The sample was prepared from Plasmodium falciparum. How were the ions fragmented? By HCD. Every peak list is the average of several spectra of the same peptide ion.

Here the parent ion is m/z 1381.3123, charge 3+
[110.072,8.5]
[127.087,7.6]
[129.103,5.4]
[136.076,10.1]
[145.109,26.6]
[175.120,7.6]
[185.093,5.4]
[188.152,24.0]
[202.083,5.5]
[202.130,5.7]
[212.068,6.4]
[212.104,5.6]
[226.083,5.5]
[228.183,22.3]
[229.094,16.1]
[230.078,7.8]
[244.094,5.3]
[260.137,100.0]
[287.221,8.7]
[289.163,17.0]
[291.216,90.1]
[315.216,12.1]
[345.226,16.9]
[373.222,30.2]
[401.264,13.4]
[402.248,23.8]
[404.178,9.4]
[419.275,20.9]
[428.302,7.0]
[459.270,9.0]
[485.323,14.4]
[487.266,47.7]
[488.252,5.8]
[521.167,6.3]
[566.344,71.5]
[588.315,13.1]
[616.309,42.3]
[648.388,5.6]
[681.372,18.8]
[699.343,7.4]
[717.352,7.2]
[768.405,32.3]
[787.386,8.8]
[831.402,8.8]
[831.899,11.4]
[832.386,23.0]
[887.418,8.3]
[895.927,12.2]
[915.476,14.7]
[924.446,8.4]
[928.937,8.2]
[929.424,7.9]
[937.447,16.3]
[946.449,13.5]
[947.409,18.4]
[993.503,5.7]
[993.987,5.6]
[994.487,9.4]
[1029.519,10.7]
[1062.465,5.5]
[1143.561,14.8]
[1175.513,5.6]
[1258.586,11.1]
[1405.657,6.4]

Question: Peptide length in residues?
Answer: A total of 31 residues.

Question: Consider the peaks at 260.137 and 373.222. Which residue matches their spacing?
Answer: Spacing 113.085 -> leucine or isoleucine (L/I), residue mass 113.084.

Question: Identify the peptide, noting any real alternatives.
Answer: [+144.1021]-DINETDDNNTNK[+144.1021]QTIVEENNFFDNNFSDFQK[+144.1021]
Estimated probability: 0.99
Not ruled out: none close

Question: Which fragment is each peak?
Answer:
145.109 whole tag
202.083 int DN-CO
226.083 int NE-H2O
229.094 int NN
230.078 int DN
244.094 int NE
260.137 b1
291.216 y1
345.226 a2
373.222 b2
401.264 y2-H2O
402.248 y2-NH3
419.275 y2
459.270 a3
487.266 b3
566.344 y3
588.315 a4
616.309 b4
681.372 y4
699.343 b5-H2O
717.352 b5
768.405 y5
831.899 b12 2+
832.386 b6
887.418 b13-NH3 2+
895.927 b13 2+
915.476 y6
937.447 b14-H2O 2+
946.449 b14 2+
947.409 b7
993.987 b15-H2O 2+
994.487 b15-NH3 2+
1029.519 y7
1143.561 y8
1258.586 y9
1405.657 y10